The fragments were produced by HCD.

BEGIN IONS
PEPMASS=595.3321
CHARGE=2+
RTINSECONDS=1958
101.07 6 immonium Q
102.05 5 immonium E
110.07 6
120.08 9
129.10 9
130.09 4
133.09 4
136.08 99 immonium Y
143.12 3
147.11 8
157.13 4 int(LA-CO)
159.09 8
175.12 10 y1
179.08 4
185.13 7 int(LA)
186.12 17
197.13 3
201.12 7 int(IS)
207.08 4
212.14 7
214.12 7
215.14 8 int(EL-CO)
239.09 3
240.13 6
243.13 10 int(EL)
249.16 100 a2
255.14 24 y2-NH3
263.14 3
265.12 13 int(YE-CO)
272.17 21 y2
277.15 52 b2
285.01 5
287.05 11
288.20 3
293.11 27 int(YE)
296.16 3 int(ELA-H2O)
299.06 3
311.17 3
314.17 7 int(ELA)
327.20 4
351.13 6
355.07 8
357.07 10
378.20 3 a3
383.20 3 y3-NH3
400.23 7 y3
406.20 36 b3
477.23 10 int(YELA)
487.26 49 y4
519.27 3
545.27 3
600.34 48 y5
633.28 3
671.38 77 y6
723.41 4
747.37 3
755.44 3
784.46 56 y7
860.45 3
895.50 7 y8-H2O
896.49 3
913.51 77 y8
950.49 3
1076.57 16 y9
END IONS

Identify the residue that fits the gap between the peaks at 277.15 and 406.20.
With a residue mass of 129.04, glutamate (E) matches the gap of 129.05.

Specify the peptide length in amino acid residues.
10 amino acid residues.

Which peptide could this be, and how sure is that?
IYELAISQPR (confident)

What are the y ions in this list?
y1, y2, y3, y4, y5, y6, y7, y8 and y9.

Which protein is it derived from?
Crooked neck-like protein 1 (CRNKL1, Q9BZJ0), residues 662 to 671.